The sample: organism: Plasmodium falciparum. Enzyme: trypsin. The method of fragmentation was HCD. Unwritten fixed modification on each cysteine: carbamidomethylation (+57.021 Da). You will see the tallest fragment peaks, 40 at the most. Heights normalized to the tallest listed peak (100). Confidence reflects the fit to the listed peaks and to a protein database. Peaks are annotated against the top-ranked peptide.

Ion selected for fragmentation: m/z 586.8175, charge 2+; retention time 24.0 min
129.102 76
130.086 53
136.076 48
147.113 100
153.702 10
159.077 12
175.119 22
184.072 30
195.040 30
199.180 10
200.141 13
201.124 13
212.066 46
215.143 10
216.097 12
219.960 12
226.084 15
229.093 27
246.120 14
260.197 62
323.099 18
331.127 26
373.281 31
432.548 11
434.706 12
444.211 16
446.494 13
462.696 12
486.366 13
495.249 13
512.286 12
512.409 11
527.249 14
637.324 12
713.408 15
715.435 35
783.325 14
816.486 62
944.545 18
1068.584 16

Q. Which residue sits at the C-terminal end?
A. Lysine, written K.

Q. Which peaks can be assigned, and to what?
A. 147.113 = y1, 260.197 = y2, 373.281 = y3, 486.366 = y4, 715.435 = y6, 816.486 = y7, 944.545 = y8, 229.093 = b2, 129.102 = y1-H2O, 130.086 = y1-NH3, 212.066 = b2-NH3, 783.325 = b7-NH3, 216.097 = internal TN, 331.127 = internal TND, 444.211 = internal TNDI

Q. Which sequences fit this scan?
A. NNQTNDIIIK
Certainty: confident

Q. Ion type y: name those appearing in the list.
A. y1, y2, y3, y4, y6, y7 and y8.

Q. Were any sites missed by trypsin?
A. Missed sites: 0.

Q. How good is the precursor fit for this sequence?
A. Theoretical m/z 586.8171; mass error +0.6 ppm.